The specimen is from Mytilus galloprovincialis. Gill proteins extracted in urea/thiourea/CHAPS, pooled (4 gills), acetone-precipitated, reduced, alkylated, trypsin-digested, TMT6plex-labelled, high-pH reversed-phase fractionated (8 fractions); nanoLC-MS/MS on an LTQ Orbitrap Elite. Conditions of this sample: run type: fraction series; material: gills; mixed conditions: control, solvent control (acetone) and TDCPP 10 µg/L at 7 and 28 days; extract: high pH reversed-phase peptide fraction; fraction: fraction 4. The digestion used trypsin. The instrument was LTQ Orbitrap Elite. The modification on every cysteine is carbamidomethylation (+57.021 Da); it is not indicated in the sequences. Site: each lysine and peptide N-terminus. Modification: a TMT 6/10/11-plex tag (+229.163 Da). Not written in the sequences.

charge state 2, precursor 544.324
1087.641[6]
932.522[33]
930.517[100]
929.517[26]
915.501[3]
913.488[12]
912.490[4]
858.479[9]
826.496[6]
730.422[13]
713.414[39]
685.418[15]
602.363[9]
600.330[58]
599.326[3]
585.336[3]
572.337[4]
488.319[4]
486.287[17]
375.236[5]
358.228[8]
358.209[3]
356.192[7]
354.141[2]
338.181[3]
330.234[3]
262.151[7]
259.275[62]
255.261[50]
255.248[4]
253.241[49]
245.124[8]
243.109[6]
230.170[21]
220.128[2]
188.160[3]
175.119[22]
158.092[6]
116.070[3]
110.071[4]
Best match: QQNLISR
Chance of being right: 99%
Modifications: only the fixed ones
Chemical formula: C43[13C]4H83N14[15N]O14
Calculated mass: 1086.6348 Da
Intensity explained: 41%
Backbone bonds with an ion: 6 of 6
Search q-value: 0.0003
Protein match: Mitochondria-eating protein (MGAL_10B062351, A0A8B6E895)
Species: Mytilus galloprovincialis
Measured neutral mass: 1086.633 Da
Order taken from the database: none
Peak labels:
y1-NH3: 158.092
y1: 175.119
tag ion: 230.170
y2-NH3: 245.124
y2: 262.151
a1: 330.234
internal QNL: 356.192
y3-NH3: 358.209
b1: 358.228
y3: 375.236
b2: 486.287
y4: 488.319
a3: 572.337
y5-NH3: 585.336
b3: 600.330
y5: 602.363
a4: 685.418
b4: 713.414
y6: 730.422
b5: 826.496
prec: 1087.641